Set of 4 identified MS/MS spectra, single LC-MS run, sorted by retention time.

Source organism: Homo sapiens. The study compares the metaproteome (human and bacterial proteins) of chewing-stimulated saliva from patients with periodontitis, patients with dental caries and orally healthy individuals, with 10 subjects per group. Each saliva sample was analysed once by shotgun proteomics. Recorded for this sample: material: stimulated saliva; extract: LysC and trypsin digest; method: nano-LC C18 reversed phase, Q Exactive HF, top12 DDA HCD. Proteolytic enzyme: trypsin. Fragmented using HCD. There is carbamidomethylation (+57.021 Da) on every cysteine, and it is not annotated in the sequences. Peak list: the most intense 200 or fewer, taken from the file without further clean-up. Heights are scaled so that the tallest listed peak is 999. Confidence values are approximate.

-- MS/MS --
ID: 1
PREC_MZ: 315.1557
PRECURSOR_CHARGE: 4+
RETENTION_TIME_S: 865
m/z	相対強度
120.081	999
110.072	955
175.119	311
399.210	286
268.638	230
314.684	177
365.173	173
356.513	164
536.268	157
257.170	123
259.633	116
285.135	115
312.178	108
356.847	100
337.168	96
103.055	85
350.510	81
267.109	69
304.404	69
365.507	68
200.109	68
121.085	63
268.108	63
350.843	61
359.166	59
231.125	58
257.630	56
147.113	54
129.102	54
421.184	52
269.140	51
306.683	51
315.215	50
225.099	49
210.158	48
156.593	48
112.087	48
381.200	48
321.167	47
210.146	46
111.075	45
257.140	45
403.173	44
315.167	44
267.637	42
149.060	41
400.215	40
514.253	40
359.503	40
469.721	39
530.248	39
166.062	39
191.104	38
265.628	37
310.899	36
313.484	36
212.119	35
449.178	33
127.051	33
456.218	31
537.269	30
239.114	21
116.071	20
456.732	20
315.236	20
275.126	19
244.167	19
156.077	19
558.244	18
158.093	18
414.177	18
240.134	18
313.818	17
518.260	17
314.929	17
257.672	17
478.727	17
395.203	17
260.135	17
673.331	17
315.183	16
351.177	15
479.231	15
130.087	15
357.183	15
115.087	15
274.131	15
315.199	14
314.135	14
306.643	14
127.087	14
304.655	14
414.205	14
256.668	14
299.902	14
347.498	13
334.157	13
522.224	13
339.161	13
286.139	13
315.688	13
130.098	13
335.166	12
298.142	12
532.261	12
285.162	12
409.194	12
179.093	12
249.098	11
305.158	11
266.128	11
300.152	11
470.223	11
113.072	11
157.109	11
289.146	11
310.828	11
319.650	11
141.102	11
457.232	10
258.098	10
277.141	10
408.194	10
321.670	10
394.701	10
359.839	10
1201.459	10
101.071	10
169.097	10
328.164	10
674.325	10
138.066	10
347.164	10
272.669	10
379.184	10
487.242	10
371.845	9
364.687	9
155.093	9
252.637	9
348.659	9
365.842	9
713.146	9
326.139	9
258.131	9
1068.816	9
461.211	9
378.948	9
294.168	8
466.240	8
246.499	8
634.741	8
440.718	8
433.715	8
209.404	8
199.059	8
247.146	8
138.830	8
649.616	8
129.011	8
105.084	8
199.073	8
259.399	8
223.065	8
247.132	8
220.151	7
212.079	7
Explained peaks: 110.072 imm H, 111.075 imm H M+1, 112.087 imm R-NH3, 120.081 imm F, 121.085 imm F M+1, 156.593 y2^2+, 157.109 y1-H2O, 158.093 y1-NH3, 175.119 y1, 191.104 y3-H2O^2+, 200.109 y3^2+, 225.099 int HS, 239.114 int HE-CO, 247.132 int HH-CO, 249.098 int HE-H2O, 259.633 y4-H2O^2+, 260.135 y4-H2O^2+ M+1, 267.109 int HE, 267.637 y8^4+, 268.638 y4^2+, 269.140 y4^2+ M+1, 275.126 int HH, 294.168 y2-H2O, 310.828 y7^3+, 310.899 precursor-NH3^4+, 312.178 y2, 328.164 y5-H2O^2+, 337.168 y5^2+, 356.513 y8^3+, 356.847 y8^3+ M+1, 357.183 y8^3+ M+2, 381.200 y3-H2O, 395.203 int HEK, 399.210 y3, 400.215 y3 M+1, 456.732 y7-H2O^2+, 457.232 y7-H2O^2+ M+1, 518.260 y4-H2O, 532.261 int HEKH, 536.268 y4, 537.269 y4 M+1, 673.331 y5
ID: (carb)-FHEKHHSHR (0.95)
Modified residues: carbamylation on the N-terminus
Mass error: +2.0 ppm
Matched intensity: 58%
Neutral mass: 1256.594 Da
Residues whose order the peaks leave open: E3-K4

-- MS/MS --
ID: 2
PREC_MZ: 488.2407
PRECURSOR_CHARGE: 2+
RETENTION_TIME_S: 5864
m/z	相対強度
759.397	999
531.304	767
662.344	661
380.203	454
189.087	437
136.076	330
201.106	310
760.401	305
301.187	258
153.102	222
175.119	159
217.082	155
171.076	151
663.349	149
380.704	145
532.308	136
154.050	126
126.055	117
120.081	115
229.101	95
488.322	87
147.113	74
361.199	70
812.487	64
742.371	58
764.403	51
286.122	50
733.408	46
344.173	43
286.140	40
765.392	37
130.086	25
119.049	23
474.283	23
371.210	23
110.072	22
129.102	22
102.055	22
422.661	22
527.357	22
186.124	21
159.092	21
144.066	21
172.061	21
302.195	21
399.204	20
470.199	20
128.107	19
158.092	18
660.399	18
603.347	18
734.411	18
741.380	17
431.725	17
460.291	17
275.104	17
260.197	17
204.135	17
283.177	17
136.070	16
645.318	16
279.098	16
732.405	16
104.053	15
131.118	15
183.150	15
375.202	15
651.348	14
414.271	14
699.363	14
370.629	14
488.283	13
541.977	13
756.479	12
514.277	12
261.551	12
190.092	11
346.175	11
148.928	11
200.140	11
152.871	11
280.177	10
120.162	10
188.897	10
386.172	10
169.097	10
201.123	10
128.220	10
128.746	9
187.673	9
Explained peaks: 104.053 imm M, 158.092 y1-NH3, 159.092 imm W, 175.119 y1, 189.087 a2, 190.092 a2 M+1, 201.106 int PM-CO, 217.082 b2, 229.101 int PM, 286.122 int PMG, 286.140 a3, 344.173 y2-NH3, 361.199 y2, 380.203 y6^2+, 380.704 y6^2+ M+1, 399.204 int PMGL, 474.283 y3, 514.277 y4-NH3, 531.304 y4, 532.308 y4 M+1, 645.318 y5-NH3, 662.344 y5, 663.349 y5 M+1, 742.371 y6-NH3, 759.397 y6, 760.401 y6 M+1
ID: SQ(deam)PMGLWR (0.99)
Modified residues: deamidation on Q2
Mass error: +2.5 ppm
Matched intensity: 68%
Neutral mass: 974.467 Da
Residues whose order the peaks leave open: S1-Q2

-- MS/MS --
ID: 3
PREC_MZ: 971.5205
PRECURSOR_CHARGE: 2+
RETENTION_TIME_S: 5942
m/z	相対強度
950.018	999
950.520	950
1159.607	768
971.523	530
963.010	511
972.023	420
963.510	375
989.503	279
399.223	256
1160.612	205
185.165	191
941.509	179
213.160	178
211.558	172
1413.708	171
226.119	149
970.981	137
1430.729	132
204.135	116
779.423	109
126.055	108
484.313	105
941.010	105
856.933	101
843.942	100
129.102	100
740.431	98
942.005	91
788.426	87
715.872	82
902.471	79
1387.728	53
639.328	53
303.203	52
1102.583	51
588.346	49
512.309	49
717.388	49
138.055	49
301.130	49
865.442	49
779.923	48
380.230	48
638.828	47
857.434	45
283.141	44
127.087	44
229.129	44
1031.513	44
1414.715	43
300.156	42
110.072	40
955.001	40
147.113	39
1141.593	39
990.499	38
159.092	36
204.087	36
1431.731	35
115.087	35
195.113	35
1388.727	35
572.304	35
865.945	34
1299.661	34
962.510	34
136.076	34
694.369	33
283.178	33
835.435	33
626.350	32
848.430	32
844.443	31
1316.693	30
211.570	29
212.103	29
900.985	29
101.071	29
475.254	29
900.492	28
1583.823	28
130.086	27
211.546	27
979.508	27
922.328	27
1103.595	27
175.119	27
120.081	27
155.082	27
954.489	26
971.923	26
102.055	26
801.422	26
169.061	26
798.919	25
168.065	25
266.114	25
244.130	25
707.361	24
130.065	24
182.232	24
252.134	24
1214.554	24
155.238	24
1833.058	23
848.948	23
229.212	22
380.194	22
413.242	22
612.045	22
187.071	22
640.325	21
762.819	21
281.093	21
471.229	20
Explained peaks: 102.055 imm E, 129.102 y1-H2O, 130.086 y1-NH3, 147.113 y1, 169.061 int EG-H2O, 185.165 a2, 187.071 int EG, 204.135 y2, 213.160 b2, 300.156 int IEG, 303.203 y3, 399.223 b4, 413.242 int IEGI, 471.229 int NAER, 484.313 a5, 512.309 b5, 588.346 y5, 626.350 b6, 707.361 y13-NH3^2+, 715.872 y13^2+, 717.388 y6, 788.426 y7, 856.933 y16-NH3^2+, 857.434 y16-NH3^2+ M+1, 865.442 y16^2+, 865.945 y16^2+ M+1, 902.471 y8, 962.510 precursor-H2O^2+, 963.010 precursor-NH3^2+, 963.510 precursor-NH3^2+ M+1, 971.523 precursor^2+, 972.023 precursor^2+ M+1, 989.503 y9, 990.499 y9 M+1, 1102.583 y10, 1103.595 y10 M+1, 1141.593 y11-H2O, 1159.607 y11, 1160.612 y11 M+1, 1299.661 y12-NH3, 1316.693 y12, 1413.708 y13-NH3, 1414.715 y13-NH3 M+1, 1430.729 y13, 1431.731 y13 M+1, 1583.823 y15-NH3
ID: VIEGINR(cit)GLSNAEREVGK (0.99)
Modified residues: citrullination on R7
Mass error: -0.8 ppm
Matched intensity: 53%
Neutral mass: 1941.026 Da
Residues whose order the peaks leave open: V1-I2, E3-G4, R14-E15

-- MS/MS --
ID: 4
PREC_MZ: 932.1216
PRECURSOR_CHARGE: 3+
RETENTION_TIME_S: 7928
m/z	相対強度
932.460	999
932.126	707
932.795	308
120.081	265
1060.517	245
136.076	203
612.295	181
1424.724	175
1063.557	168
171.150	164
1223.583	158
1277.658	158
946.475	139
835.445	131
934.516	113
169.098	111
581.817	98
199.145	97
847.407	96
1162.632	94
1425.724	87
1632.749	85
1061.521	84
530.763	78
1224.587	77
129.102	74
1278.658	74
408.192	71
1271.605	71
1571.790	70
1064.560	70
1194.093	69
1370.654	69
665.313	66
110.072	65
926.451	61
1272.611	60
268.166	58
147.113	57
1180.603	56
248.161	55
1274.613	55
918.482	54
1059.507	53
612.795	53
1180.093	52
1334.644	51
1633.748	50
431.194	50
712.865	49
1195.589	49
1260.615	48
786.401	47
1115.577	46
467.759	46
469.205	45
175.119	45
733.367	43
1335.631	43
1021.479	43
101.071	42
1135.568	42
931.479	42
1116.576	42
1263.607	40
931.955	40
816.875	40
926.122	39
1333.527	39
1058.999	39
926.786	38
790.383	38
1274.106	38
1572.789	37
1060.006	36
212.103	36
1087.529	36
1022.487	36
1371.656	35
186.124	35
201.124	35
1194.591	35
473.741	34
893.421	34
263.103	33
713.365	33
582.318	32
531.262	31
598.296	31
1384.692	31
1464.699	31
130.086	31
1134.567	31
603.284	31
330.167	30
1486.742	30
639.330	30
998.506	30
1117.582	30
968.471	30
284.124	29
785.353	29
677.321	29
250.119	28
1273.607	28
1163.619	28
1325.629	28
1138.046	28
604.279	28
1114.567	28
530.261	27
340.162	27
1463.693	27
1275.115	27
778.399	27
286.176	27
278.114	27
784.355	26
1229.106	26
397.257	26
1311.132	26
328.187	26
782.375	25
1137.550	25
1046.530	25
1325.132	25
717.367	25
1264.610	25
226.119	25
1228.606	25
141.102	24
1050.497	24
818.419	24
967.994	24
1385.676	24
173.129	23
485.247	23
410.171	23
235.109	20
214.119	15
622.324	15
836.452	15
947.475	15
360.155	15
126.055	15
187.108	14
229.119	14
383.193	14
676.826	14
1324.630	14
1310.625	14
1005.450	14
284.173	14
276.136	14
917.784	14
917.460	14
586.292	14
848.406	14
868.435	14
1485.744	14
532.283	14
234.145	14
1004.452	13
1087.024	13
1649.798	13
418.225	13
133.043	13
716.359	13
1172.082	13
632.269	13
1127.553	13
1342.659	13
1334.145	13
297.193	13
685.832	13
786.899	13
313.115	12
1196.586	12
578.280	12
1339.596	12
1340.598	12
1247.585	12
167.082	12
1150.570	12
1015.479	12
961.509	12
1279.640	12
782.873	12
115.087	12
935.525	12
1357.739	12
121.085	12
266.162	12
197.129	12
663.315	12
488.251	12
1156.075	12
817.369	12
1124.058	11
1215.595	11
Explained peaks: 101.071 imm Q, 120.081 imm F, 121.085 imm F M+1, 129.102 y1-H2O, 130.086 y1-NH3, 133.043 imm C(cam), 136.076 imm Y, 147.113 y1, 186.124 int VN-CO, 201.124 int VE-CO, 214.119 int VN, 229.119 int VE, 235.109 int FD-CO, 248.161 y2, 250.119 int NY-CO, 263.103 int FD, 278.114 int NY, 328.187 int VEV, 340.162 b3-NH3, 408.192 y3, 410.171 int FFD, 418.225 y7^2+, 467.759 y8^2+, 473.741 b9^2+, 485.247 b4, 530.763 b10^2+, 531.262 b10^2+ M+1, 532.283 y9^2+, 581.817 y10^2+, 582.318 y10^2+ M+1, 586.292 b5, 603.284 b11-H2O^2+, 612.295 b11^2+, 612.795 b11^2+ M+1, 622.324 y5, 639.330 y11^2+, 676.826 b12-H2O^2+, 677.321 b12-NH3^2+, 685.832 b12^2+, 712.865 y12^2+, 713.365 y12^2+ M+1, 733.367 b6, 786.401 y13^2+, 786.899 y13^2+ M+1, 790.383 b7, 816.875 b14^2+, 817.369 b14^2+ M+1, 818.419 y7-NH3, 835.445 y7, 836.452 y7 M+1, 847.407 b8, 848.406 b8 M+1, 918.482 a9, 926.122 precursor-H2O^3+, 926.451 precursor-H2O^3+ M+1, 926.786 precursor-H2O^3+ M+2, 932.126 precursor^3+, 932.460 precursor^3+ M+1, 932.795 precursor^3+ M+2, 934.516 y8, 935.525 y8 M+1, 946.475 b9, 947.475 b9 M+1, 1046.530 y9-NH3, 1060.517 b10, 1061.521 b10 M+1, 1063.557 y9, 1064.560 y9 M+1, 1087.024 b19^2+, 1137.550 b20^2+, 1138.046 b20^2+ M+1, 1162.632 y10, 1194.093 b21^2+, 1194.591 b21^2+ M+1, 1195.589 a11, 1196.586 a11 M+1, 1223.583 b11, 1224.587 b11 M+1, 1277.658 y11, 1278.658 y11 M+1, 1324.630 b23^2+, 1325.132 b23^2+ M+1, 1325.629 b23^2+ M+2, 1342.659 a12, 1370.654 b12, 1371.656 b12 M+1, 1424.724 y12, 1425.724 y12 M+1, 1571.790 y13, 1572.789 y13 M+1, 1632.749 b14, 1633.748 b14 M+1
ID: AREQTFGGVNYFFDVEVGRTICTK (0.90)
Modified residues: only the fixed ones
Mass error: -4.1 ppm
Matched intensity: 68%
Neutral mass: 2793.343 Da
Residues whose order the peaks leave open: A1-Q4, G18-R19